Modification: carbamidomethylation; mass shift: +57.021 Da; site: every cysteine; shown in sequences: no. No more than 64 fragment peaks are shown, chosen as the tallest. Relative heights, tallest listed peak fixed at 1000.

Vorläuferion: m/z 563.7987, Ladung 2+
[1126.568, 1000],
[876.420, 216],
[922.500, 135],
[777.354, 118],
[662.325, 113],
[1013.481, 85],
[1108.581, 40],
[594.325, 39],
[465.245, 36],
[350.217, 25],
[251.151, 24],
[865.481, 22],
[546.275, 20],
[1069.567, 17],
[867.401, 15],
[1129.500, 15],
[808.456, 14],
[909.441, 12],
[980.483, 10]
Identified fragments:
- y5, 594.325
- y6, 808.456
- y7, 865.481
- y8, 922.500
- b9, 980.483
- y9, 1069.567
Candidates:
- GFGGK[hydroxyisobutyryl]YGVQK - possible, 40%

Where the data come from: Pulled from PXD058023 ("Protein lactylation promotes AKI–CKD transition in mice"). Source species: Mus musculus. Recorded for this sample: material: kidney. For digestion, trypsin was used. The mass spectrometer was timsTOF Pro. Charge deconvolution was applied to those fragments whose charge was readable.